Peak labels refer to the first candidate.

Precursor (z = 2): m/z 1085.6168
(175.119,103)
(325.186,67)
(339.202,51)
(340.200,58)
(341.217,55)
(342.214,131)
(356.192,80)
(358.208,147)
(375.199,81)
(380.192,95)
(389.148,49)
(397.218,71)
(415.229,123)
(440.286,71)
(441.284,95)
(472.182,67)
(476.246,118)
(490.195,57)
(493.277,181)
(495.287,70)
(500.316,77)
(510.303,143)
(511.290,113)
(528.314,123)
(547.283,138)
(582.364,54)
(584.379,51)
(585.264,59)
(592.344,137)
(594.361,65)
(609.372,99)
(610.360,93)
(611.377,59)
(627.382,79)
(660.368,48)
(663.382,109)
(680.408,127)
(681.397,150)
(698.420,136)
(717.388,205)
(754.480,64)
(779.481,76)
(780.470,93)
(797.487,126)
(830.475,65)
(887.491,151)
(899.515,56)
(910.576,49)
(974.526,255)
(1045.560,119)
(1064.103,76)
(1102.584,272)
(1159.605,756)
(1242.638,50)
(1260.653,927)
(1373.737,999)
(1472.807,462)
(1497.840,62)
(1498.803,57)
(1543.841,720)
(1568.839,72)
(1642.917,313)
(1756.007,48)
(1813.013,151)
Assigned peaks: y1 +R = 175.12; y3 +AE = 375.20; y4 +T = 476.25; y5 +A = 547.28; y6 +L = 660.37; y7 +G = 717.39; y8 +L = 830.48; y9 +G = 887.49; y10 +S = 974.53; y11 +A = 1045.56; y12 +G = 1102.58; y13 +G = 1159.61; y14 +T = 1260.65; y15 +I = 1373.74; y16 +V = 1472.81; y17 +A = 1543.84; y18 +V = 1642.92; y19 +L = 1756.01; y20 +G = 1813.01; b3 +[Carbamyl]-SVK = 358.21; b4 +G = 415.23; b5 +L = 528.31; b6 +V = 627.38; b7 +A = 698.42; b8 +V = 797.49; b9 +I = 910.58; y14-H2O = 1242.64; b3-H2O = 340.20; b4-H2O = 397.22; b5-H2O = 510.30; b5-NH3 = 511.29; b6-H2O = 609.37; b6-NH3 = 610.36; b7-H2O = 680.41; b7-NH3 = 681.40; b8-H2O = 779.48; a5 = 500.32; internal-GLVA = 341.22
Possible identities:
1. [Carbamyl]-SVKGLVAVITGGASGLGLATAER	98%
PTMs: carbamylation on the N-terminus
Molecular formula: C93H164N28O31
Calculated mass: 2169.2117 Da
Bond coverage: 19 of 22
Protein match: 3-hydroxyacyl-CoA dehydrogenase type-2 (HSD17B10, Q99714)
Species: Homo sapiens
Observed mass: 2169.219 Da
Stretches of unproven order: S1-K3, A21-E22

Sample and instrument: The biological source of the sample is Homo sapiens. Experimental condition: strain: LoVo. Digestion of the proteins employed trypsin. The fragmentation method was HCD.